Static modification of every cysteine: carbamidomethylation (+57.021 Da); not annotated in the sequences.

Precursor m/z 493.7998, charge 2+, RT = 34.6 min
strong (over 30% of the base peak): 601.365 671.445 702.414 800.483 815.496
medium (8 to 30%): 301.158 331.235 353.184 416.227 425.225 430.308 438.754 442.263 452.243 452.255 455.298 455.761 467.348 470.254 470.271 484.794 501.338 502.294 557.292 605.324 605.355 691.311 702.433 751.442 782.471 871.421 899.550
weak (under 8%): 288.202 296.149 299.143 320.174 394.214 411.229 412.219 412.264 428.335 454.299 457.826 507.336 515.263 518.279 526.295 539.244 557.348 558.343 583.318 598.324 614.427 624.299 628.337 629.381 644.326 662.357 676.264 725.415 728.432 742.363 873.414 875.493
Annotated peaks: 331.235 -> y3; 430.308 -> y4; 484.794 -> p-18^2; 501.338 -> y5; 557.292 -> b6; 614.427 -> y6; 671.445 -> y7; 751.442 -> b8-18; 782.471 -> y8-18; 800.483 -> y8; 899.550 -> y9
Peptide: SVEGLAVLAK
Certainty: 99%
Modified residues: none
Theoretical neutral mass: 985.5808 Da
Bond coverage: 7 of 9
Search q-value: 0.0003
Protein match: DUF599 domain-containing protein (CCNA_01070, A0A0H3C5G8)
Species: Caulobacter vibrioides
Neutral mass: 985.585 Da
Probably co-isolated: TAITVVDLR (2+, m/z 494.29): 288.202 -> y2; 502.294 -> y4; 601.365 -> y5; 702.414 -> y6; 815.496 -> y7

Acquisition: The sample derives from Caulobacter vibrioides NA1000. Conditions of this sample: strain: NA1000; medium: PYE. Proteolysis: trypsin. Source instrument: timsTOF Pro.